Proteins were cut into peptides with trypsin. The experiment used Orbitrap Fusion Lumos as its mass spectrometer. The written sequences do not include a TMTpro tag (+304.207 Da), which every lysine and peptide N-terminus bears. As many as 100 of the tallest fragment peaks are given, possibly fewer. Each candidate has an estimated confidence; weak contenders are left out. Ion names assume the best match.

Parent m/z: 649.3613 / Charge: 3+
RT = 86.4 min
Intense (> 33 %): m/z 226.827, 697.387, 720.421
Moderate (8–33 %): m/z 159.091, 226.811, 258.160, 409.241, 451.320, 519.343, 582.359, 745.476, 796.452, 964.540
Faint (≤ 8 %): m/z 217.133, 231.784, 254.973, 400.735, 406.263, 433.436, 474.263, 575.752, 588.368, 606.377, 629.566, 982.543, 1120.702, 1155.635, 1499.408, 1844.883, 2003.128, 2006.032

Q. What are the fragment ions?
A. y1 (451.32), y2 (582.36), y3 (697.39), y4 (796.45), y5 (982.54), b1 (406.26), b2 (519.34), b3 (606.38), b4 (720.42), b6 (964.54), b3-H2O (588.37), immonium W (159.09)

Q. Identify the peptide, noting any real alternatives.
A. TLSNPFWVDMK (secure)

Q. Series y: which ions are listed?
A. y1, y2, y3, y4 and y5.

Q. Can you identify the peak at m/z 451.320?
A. m/z 451.320, ion y1, the last residue (K), charge 1+.